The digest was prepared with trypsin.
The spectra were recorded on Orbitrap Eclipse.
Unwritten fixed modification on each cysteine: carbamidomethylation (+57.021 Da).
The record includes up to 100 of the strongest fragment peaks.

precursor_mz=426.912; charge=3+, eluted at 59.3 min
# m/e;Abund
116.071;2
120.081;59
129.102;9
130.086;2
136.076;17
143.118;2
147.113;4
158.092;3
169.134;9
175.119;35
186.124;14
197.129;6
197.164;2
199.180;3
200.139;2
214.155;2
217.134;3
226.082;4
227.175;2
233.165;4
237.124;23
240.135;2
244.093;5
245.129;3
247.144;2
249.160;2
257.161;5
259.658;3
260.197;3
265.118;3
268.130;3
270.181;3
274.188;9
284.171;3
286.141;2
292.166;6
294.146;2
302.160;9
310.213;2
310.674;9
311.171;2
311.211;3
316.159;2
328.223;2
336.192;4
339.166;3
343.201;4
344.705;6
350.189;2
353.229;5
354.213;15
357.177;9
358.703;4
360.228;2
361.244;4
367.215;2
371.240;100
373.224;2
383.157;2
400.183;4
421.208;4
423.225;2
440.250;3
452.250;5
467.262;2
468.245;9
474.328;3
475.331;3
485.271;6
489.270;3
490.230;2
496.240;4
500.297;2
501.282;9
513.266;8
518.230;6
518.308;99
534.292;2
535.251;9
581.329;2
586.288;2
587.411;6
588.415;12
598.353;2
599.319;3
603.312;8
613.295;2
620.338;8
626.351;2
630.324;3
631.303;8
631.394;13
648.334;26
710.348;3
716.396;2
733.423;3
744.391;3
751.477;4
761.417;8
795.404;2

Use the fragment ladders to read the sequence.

The neutral mass of the precursor (m/z 426.912, 3+) is 1277.714 Da.

Starting from water plus a proton (19.018), the y series reads from the C-terminus:
y1 175.119: +156.101 = R
y2 274.188: +99.069 = V
y3 371.240: +97.052 = P
y4 518.308: +147.068 = F
y5 631.394: +113.086 = L/I
Interval from the last y ion to the full peptide (MH+): 647.33 = a gap, not read here

Beginning at a proton (1.007), read the b ions from the N-terminus:
b2 292.166: +291.159 = tentatively K + Y, order unknown
b3 421.208: +129.042 = E
b4 535.251: +114.043 = N
b5 648.334: +113.083 = L/I
b6 761.417: +113.083 = L/I

Result: <gap 291.159>ENLLFPVR, incomplete where a mass is shown. I and L are not distinguished.

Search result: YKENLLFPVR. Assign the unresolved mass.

YK accounts for the 291.159 gap (calc. 291.158).
Whole peptide: calculated 1277.713 Da, measured 1277.714.

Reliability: very strong
Matched peaks: 175.12 is y1, 274.19 is y2, 371.24 is y3, 186.12 is y3^2, 518.31 is y4, 259.66 is y4^2, 631.39 is y5, 292.17 is b2, 421.21 is b3, 535.25 is b4, 268.13 is b4^2, 648.33 is b5, 761.42 is b6, 158.09 is y1-NH3, 257.16 is y2-NH3, 353.23 is y3-H2O, 354.21 is y3-NH3, 500.30 is y4-H2O, 501.28 is y4-NH3, 518.23 is b4-NH3, 630.32 is b5-H2O, 631.30 is b5-NH3, 316.16 is b5-NH3^2, 744.39 is b6-NH3, 620.34 is a5, 733.42 is a6, 169.13 is internal PV-CO, 197.13 is internal PV, 199.18 is internal LL-CO, 217.13 is internal FP-CO, 226.08 is internal EN-H2O, 227.18 is internal LL, 244.09 is internal EN, 245.13 is internal FP, 339.17 is internal ENL-H2O, 357.18 is internal ENL, 485.27 is internal KENL, 120.08 is imm. F, 136.08 is imm. Y